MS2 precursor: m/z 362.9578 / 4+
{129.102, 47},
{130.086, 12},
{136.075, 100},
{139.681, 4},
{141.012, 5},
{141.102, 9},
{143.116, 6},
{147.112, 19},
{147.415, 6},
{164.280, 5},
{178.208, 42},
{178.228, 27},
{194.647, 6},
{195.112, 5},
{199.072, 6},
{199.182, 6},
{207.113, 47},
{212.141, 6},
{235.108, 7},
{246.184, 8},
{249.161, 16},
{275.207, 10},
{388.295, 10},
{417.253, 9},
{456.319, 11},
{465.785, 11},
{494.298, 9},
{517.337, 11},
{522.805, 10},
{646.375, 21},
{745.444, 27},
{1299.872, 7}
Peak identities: {"147.112": "y_1 +K", "275.207": "y_2 +K", "388.295": "y_3 +L", "194.647": "y_3^2+", "517.337": "y_4 +E", "646.375": "y_5 +E", "745.444": "y_6 +V", "494.298": "y_7^2+ +K(+114.04)", "235.108": "b_2 +AY", "129.102": "y_1-H2O", "130.086": "y_1-NH3", "207.113": "a_2", "136.075": "immonium Y"}
What it could be:
#1 AYINK(+114.04)VEELKK | firm
Calculated mass: 1447.8035 Da | Error: -1.0 ppm | From protein: Acyl-CoA-binding protein (DBI, P07108) | Location: 73-83 | Measured neutral mass: 1447.802 Da

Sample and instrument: The sample is from Homo sapiens. The sample: strain: HEK293T; material: cells; genotype: mysterin wild type overexpression; extract: K-ε-GG ubiquitin remnant peptide enrichment. The proteins had been digested by trypsin. Fragment spectra were generated by HCD and measured on Orbitrap Fusion Lumos.